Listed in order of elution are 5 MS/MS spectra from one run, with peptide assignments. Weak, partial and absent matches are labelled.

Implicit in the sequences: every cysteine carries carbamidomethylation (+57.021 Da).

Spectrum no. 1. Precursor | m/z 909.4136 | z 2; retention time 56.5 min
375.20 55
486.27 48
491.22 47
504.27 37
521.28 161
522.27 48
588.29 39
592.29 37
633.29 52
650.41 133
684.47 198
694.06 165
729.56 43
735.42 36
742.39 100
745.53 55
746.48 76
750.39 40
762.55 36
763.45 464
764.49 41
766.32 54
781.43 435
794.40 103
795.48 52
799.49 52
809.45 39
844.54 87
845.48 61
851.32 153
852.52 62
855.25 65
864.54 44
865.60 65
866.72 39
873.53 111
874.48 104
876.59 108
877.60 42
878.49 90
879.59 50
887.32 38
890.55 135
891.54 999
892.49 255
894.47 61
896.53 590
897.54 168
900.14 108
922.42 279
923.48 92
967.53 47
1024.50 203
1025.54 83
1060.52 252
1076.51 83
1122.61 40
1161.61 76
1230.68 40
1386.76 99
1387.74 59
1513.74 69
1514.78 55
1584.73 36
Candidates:
- [+27.9949]-ATCAPQHGAPGPGPADASK (0.65)
- AT[+27.9949]CAPQHGAPGPGPADASK (0.20)
- something else (0.15)
Organism: Homo sapiens
Observed mass: 1816.813 Da
Peak annotations (best match):
- y5, 491.22
- y6, 588.29
- y8, 742.39
- y9, 799.49
- y10, 896.53
- y11, 967.53
- y12, 1024.50
- y13, 1161.61
- y15, 1386.76
- y15^2, 694.06
- y16^2, 729.56
- y17^2, 809.45
- b7, 794.40
- b8, 851.32
- b9, 922.42
- b11, 1076.51
- b13, 1230.68
- b16, 1513.74
- b17, 1584.73
- y9-18, 781.43
- y10-18, 878.49
- a7, 766.32
- a9, 894.47
- b7 iso1, 795.48
- y10-18 iso1, 879.59
- y10 iso1, 897.54
- b9 iso1, 923.48
- y12 iso1, 1025.54
- y15 iso1, 1387.74
- b16 iso1, 1514.78

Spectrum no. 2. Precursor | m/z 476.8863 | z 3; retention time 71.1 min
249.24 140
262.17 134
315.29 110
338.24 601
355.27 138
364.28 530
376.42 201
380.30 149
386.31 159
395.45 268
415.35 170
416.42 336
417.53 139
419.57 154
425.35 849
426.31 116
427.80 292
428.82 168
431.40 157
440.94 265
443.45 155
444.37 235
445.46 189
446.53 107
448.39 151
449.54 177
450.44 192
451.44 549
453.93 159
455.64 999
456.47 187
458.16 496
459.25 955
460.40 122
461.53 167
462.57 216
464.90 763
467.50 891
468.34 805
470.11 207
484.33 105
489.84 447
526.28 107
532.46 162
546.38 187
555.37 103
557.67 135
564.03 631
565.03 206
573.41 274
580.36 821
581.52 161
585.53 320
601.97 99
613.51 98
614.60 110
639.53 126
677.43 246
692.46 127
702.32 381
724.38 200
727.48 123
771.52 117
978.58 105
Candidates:
- KWQ[+0.9840]EEM[+15.9949]ELYR (0.95)
Elemental formula: C63H93N15O21S
Explained intensity: 32%
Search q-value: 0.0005
Organism: Homo sapiens
Observed mass: 1427.637 Da
Peak annotations:
- y2, 338.24
- y3, 451.44
- y4, 580.36
- y5, 727.48
- y5^2, 364.28
- b2, 315.29
- b3, 444.37
- b4, 573.41
- b5, 702.32
- b6^2, 425.35
- b7, 978.58
- b7^2, 489.84
- b8^2, 546.38
- b4-18, 555.37
- a3 or b6-18^2, 416.42
- y4 iso1, 581.52

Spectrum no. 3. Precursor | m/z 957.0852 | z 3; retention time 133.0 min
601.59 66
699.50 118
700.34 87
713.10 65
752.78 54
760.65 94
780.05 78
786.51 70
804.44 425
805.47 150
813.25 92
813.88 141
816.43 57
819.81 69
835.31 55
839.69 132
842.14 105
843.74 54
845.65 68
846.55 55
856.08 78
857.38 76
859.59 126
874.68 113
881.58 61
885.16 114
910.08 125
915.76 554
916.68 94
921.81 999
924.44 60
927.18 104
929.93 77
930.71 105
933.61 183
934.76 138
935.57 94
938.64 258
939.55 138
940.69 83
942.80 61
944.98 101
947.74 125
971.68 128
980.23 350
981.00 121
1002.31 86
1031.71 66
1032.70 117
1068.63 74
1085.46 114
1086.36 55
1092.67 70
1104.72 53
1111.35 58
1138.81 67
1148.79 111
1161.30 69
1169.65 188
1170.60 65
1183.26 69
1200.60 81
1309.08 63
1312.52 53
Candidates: no peptide assigned
Observed mass: 2868.234 Da

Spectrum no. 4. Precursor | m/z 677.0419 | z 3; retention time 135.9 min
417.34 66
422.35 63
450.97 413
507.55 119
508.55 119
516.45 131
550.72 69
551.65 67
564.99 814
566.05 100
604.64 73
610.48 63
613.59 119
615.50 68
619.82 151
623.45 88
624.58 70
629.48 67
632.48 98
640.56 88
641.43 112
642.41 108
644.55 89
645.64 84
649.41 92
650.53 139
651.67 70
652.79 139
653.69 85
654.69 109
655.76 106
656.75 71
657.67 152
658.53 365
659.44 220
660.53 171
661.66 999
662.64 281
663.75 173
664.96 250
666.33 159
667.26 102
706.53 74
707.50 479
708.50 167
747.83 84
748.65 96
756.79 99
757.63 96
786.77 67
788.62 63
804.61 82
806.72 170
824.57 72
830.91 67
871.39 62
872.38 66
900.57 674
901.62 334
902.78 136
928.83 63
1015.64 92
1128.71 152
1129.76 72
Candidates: no reliable match
Observed mass: 2028.104 Da

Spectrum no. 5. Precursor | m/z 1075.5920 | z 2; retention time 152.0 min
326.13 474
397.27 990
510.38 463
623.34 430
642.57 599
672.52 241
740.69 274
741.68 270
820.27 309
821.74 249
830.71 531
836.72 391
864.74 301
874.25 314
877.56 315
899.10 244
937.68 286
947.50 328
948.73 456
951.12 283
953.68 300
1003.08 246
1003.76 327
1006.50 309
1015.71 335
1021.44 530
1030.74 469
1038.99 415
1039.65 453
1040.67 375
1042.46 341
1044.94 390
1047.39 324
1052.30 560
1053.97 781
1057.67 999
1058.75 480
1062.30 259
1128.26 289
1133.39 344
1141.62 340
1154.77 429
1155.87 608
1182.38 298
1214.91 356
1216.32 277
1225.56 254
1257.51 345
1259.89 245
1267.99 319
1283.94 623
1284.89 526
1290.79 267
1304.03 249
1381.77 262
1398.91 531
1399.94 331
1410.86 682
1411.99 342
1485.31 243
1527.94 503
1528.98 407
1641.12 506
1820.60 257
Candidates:
- [+27.9949]-LLAALLEDEGGSGRPLLQAAK (0.90)
Elemental formula: C94H160N26O31
Explained intensity: 37%
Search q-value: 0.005
Organism: Homo sapiens
Observed mass: 2149.169 Da
Peak annotations:
- y7, 740.69
- y9, 953.68
- y12, 1154.77
- y13, 1283.94
- y13^2, 642.57
- y14, 1398.91
- y15, 1527.94
- y16, 1641.12
- y17^2, 877.56
- y19^2, 948.73
- b3, 326.13
- b4, 397.27
- b5, 510.38
- b6, 623.34
- b14, 1410.86
- y14-17, 1381.77
- y13 iso1, 1284.89
- y14 iso1, 1399.94
- b14 iso1, 1411.99
- y15 iso1, 1528.98

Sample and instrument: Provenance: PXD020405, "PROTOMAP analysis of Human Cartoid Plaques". Sample: Homo sapiens. The study compares the proteome of ruptured (ulcerated) regions of human carotid atherosclerotic plaques with stable plaque tissue from the same specimens, using the PROTOMAP approach. Conditions of this sample: material: carotid atherosclerotic plaque tissue; clinical group: carotid atherosclerosis; method: SDS-PAGE in-gel tryptic digest, label-free LC-MS/MS; fraction: gel band 1. Digestion was done with trypsin. The fragments were produced by CID. Fragment m/z values are accurate only to about 0.5.